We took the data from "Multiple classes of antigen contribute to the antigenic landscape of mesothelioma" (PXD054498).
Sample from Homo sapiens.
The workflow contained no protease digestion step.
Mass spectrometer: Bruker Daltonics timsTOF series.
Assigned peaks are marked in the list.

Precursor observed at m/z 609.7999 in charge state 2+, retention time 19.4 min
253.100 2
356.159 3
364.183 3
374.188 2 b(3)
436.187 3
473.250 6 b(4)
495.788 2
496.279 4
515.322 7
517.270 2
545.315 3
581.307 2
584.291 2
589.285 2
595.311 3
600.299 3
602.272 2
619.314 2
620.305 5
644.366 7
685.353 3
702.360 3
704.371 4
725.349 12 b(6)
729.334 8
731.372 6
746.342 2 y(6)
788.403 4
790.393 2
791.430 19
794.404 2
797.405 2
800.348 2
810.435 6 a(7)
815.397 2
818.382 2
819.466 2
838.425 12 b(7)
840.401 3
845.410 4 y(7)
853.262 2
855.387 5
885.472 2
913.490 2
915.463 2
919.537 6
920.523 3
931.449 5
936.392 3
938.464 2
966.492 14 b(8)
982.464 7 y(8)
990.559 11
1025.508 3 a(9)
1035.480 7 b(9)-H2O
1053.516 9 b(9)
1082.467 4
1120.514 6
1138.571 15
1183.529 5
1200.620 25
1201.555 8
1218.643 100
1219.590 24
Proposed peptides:
1) HVHVHDLQSF | 0.99
PTMs: none
Mass error: -7.3 ppm
Intensity explained: 19%
Protein match: Endoplasmic reticulum-Golgi intermediate compartment protein 3 (ERGIC3, Q9Y282)
Location: 226-235
Residues whose order the peaks leave open: H1-V2, H5-D6